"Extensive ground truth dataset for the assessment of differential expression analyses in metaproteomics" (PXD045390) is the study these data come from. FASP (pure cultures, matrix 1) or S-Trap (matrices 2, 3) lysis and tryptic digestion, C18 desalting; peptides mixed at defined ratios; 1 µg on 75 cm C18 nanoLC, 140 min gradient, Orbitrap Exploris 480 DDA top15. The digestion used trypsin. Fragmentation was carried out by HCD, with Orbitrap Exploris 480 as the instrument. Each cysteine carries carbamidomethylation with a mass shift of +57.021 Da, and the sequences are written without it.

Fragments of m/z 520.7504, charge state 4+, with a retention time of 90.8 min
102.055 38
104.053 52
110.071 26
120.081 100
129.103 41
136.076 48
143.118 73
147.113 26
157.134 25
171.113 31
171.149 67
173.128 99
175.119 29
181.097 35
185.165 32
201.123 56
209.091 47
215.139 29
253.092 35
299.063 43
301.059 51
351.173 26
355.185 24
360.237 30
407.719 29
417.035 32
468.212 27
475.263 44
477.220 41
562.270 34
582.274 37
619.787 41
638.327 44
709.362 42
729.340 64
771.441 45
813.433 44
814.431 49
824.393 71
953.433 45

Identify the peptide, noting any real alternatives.
VVDHMFLDGLEDAYDKGR - almost certain

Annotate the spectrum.
* 175.12 = y1+
* 360.24 = y3+
* 475.26 = y4+
* 638.33 = y5+
* 709.36 = y6+
* 355.19 = y6++
* 824.39 = y7+
* 953.43 = y8+
* 477.22 = y8++
* 562.27 = y10++
* 619.79 = y11++
* 582.27 = b5+
* 729.34 = b6+
* 468.21 = y8-H2O++
* 171.15 = a2+
* 143.12 = int(GL-CO)
* 171.11 = int(GL)
* 253.09 = int(DH)
* 102.06 = imm E
* 104.05 = imm M
* 110.07 = imm H
* 120.08 = imm F
* 136.08 = imm Y